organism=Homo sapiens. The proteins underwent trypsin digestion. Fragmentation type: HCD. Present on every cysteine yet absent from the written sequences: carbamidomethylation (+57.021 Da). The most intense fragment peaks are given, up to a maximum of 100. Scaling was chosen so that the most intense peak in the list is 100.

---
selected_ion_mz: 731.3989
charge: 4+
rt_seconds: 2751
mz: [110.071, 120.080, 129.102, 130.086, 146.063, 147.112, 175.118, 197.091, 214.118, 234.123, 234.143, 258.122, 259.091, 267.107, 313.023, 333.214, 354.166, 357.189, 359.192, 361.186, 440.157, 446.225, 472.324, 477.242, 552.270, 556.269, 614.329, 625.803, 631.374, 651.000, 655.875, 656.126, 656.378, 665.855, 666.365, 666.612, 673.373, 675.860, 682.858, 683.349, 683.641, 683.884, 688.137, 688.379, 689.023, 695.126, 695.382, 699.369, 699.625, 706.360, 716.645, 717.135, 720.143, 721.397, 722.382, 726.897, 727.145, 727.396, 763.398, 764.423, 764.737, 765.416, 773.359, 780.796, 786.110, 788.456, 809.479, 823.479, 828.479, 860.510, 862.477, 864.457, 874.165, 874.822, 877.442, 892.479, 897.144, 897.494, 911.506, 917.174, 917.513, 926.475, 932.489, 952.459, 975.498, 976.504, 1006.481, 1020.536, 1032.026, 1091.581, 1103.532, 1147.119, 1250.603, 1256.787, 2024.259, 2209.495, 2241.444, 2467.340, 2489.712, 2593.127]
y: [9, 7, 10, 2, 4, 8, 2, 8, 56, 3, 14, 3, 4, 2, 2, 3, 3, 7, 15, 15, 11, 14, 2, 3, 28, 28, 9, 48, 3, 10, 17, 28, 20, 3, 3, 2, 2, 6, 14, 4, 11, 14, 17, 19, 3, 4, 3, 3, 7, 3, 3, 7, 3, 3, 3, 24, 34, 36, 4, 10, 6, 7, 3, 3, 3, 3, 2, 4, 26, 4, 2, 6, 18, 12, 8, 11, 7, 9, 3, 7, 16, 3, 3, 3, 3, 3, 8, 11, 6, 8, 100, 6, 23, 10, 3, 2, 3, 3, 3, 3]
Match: [Acetyl]-MEHGSIITQARREDALVLTKQGLVSK
Confidence: fairly high, 90%
Molecular formula: C125H216N38O40S
Monoisotopic mass: 2921.5757 Da
Mass error: -3.1 ppm
Intensity explained: 37%
Cleavages seen: 11 of 25
From protein: Carboxy-terminal domain RNA polymerase II polypeptide A small phosphatase 2 (CTDSP2, O14595)
Position in protein: 1-26
Organism: Homo sapiens
Neutral mass: 2921.566 Da
Matched peaks: 727.396: precursor-17^4 iso1, 727.145: precursor-17^4, 556.269: b14^3, 656.126: y24^4 iso1, 828.479: y23^3, 726.897: precursor-18^4, 656.378: y24^4 iso2, 874.165: y24^3, 655.875: y24^4, 688.137: y25^4, 917.513: y25^3 iso1, 234.143: y2, 440.157: b3, 129.102: y1-18, 1256.787: y12, 110.071: Imm-H, 147.112: y1, 897.144: b24^3, 917.174: y25^3, 764.737: b20^3, 1032.026: b18^2, 860.510: y8, 146.063: a1, 333.214: y3, 975.498: b17^2, 631.374: y6, 809.479: y22^3, 130.086: y1-17